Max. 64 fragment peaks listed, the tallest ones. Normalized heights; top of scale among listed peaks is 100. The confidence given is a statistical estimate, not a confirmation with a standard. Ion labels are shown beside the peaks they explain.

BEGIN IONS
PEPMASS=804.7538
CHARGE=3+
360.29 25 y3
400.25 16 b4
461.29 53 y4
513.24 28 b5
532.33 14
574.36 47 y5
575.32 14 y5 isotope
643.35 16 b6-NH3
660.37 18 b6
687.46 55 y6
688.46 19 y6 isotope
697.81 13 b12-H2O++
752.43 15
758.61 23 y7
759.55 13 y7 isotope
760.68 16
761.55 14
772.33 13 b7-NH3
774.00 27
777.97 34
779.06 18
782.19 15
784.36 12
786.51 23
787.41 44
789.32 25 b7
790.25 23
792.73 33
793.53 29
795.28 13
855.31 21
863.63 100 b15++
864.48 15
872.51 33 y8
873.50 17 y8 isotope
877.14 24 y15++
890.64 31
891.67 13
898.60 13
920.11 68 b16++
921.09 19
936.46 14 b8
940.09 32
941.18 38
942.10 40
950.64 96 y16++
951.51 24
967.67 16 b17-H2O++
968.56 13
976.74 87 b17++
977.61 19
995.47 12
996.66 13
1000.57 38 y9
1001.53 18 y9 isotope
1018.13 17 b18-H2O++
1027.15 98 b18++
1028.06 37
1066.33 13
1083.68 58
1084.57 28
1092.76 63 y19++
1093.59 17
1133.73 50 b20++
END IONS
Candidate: DINGIFEFFDTLQNALLTNVK [near certain]
Modifications: none
Chemical formula: C111H170N26O34
Backbone bonds with an ion: 14 of 20
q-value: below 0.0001
Stretches of unproven order: D1-I2, N3-G4, F9-L12, N19-V20

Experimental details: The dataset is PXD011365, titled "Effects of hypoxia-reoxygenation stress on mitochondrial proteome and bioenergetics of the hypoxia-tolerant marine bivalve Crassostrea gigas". The biological material was derived from Magallana gigas. Experimental condition: material: gill mitochondria; extract: phosphoprotein-enriched mitochondrial proteins. enzyme=trypsin. Fragments were measured at unit resolution, so match them within 0.5 m/z.